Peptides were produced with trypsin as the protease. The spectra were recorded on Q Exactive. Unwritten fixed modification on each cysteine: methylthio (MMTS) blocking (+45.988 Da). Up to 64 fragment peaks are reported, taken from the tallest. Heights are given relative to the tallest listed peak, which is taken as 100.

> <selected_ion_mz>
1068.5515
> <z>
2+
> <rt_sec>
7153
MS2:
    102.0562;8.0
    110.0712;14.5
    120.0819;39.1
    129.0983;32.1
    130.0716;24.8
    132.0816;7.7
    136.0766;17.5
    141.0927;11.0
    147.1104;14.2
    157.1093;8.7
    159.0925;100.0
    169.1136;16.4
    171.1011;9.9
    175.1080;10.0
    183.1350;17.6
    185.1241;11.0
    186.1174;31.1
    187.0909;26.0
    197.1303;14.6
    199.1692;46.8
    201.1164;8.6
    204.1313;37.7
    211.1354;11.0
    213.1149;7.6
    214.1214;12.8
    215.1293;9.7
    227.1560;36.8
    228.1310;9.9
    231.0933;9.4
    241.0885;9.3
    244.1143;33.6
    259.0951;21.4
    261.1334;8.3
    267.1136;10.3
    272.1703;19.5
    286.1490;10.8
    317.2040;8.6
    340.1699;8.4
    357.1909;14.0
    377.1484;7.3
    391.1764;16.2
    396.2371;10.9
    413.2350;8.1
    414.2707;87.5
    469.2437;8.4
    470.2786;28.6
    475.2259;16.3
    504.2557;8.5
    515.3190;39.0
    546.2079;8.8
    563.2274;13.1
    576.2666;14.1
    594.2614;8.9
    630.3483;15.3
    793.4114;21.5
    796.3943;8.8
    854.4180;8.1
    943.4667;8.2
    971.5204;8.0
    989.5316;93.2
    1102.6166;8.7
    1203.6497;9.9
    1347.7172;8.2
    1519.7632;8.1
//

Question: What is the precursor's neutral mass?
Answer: It is 2135.088 Da, since (m/z − 1.00728) × 2 gives that value.

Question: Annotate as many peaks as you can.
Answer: imm F (120.08); imm Y (136.08); y1 (147.11); imm W (159.09); internal PV (197.13); y2 (204.13); internal IWG (357.19); internal GFGD (377.15); internal WGF (391.18); y4 (414.27); b4 (470.28); y5 (515.32); internal PVYDT (576.27); y6 (630.35); y7 (793.41); y9-H2O (971.52); y9 (989.53); y10 (1102.62); y11 (1203.65); y13 (1347.72); y15 (1519.76)

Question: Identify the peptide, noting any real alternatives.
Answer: IIWGFGDGSTIPVYDTPIGK 0.99

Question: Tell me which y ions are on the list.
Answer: y1, y2, y4, y5, y6, y7, y9, y10, y11, y13 and y15.